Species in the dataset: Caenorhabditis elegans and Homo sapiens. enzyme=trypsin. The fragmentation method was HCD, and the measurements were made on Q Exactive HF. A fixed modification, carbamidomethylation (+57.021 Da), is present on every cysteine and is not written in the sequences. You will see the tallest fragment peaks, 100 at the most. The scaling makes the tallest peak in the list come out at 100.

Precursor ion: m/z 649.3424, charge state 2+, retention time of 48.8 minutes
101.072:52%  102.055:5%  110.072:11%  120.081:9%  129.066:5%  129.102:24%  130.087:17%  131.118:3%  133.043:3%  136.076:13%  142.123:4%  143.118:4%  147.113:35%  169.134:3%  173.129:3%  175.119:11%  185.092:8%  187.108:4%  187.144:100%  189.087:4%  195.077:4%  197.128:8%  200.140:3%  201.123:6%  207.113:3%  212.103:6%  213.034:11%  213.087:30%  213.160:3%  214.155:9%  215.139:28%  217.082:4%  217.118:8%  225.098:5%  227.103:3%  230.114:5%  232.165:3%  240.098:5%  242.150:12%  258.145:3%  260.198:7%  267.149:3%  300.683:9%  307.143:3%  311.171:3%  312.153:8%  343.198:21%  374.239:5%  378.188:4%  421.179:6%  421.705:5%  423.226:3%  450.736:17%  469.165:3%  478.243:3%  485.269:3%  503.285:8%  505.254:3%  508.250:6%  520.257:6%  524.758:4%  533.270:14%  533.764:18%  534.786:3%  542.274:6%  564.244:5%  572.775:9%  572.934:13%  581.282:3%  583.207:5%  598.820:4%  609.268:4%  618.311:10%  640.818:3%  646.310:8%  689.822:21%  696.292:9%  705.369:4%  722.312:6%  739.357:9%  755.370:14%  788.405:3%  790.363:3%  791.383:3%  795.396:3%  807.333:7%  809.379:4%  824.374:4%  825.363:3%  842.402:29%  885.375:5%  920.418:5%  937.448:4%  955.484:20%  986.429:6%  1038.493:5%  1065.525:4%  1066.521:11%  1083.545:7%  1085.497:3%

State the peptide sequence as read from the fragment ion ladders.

The precursor's neutral mass is 1296.670 Da, given m/z 649.3424 and charge 2+.

y ladder from the C-terminus, baseline water + proton = 19.018:
y1 147.113: +128.095 = K
y2 260.198: +113.085 = L/I
y3 374.239: +114.041 = N
y4 503.285: +129.046 = E
y5 618.311: +115.026 = D
y6 755.370: +137.059 = H
y7 842.402: +87.032 = S
y8 955.484: +113.082 = L/I
y9 1083.545: +128.061 = Q
From the last y ion to the whole peptide (MH+): 214.13 = possibly L/I + T (order not shown)

b ions: N-terminus first, starting mass one proton (1.007):
b2 215.139: +214.132 = possibly L/I + T (order not shown)
b3 343.198: +128.059 = Q
b(n) 795.396: +452.198 = an unassigned stretch
b(n) 1038.493: +243.097 = possibly D + Q, or E + N, or G + W (order not shown)
What is left from the last b ion to MH+ less water: 241.17 = possibly K + L/I (order not shown)

Sequence with mass gaps: [214.132]QLSHDENLK. Mass does not tell L from I, so L stands for either.

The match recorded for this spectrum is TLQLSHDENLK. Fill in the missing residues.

214.132 Da is TL, whose residues add up to 214.132.
The peptide's calculated mass is 1296.667 Da.

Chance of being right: 99%
What each peak is: a2 at 187.144 | Imm-Q at 101.072 | y1 at 147.113 | y7 at 842.402 | b2 at 215.139 | y1-H2O at 129.102 | b3 at 343.198 | y8 at 955.484 | y9-NH3^2 at 533.764 | y1-NH3 at 130.087 | y9-H2O^2 at 533.270 | y6 at 755.370 | internal LQ at 242.150 | Imm-H at 110.072 | y9-NH3 at 1066.521 | y5 at 618.311 | internal LQ-CO at 214.155 | y4 at 503.285 | b2-H2O at 197.128 | y2 at 260.198 | y9 at 1083.545 | y9^2 at 542.274 | internal LS at 201.123 | b9 at 1038.493 | y7^2 at 421.705 | internal SH at 225.098 | y3 at 374.239 | Imm-E at 102.055 | y6^2 at 378.188 | y9-H2O at 1065.525 | y10^2 at 598.820 | internal SHDE at 469.165 | y8^2 at 478.243 | b7 at 795.396 | internal LS-CO at 173.129 | y4-H2O at 485.269